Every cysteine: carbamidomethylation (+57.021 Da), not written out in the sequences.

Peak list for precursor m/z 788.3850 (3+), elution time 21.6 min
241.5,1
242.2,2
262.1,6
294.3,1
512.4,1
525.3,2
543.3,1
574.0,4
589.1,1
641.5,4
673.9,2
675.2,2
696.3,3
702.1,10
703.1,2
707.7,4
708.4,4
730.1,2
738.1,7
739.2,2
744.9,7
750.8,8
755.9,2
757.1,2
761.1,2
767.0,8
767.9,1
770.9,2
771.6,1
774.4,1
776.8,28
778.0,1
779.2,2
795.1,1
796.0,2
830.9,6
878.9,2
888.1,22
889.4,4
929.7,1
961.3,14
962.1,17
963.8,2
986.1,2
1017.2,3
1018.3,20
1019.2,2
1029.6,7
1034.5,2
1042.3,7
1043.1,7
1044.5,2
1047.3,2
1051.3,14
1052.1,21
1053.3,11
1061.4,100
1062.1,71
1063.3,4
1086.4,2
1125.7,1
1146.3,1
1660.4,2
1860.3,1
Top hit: IQSLM(+15.99)NADQSIVNENANKDSR
Confidence: 99%
Other possibilities: -
Chemical formula: C94H159N31O38S; Calculated monoisotopic mass: 2362.1183 Da; Matched intensity: 48%; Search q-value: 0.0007; From protein: Ribonucleoside-triphosphate reductase class III catalytic subunit (C8U37_11194, A0A2T5IJN1); Measured neutral mass: 2362.133 Da
Assigned peaks:
y2 262.1
y10²⁺ 574.0
y13²⁺ 738.1
y15²⁺ 830.9
y16²⁺ 888.1
y17²⁺ 961.3
y17³⁺ 641.5
y18²⁺ 1018.3
y19²⁺ 1061.4
y20³⁺ 750.8
b2 242.2
b8 889.4
b9 1017.2
b19²⁺ 1051.3
y9-H2O 1029.6
y19-H2O³⁺ 702.1

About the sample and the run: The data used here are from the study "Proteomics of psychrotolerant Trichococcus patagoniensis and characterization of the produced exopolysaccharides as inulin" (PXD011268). The analysed material came from Trichococcus patagoniensis. Sample details: strain: DSM 18806T; material: cells; treatment: growth at 0 °C; extract: French press lysate, in-gel tryptic digest; fraction: gel slice b. Digestion: trypsin. Spectra were acquired by CID fragmentation; the instrument was LTQ Orbitrap. Fragments were measured at unit resolution, so match them within 0.5 m/z.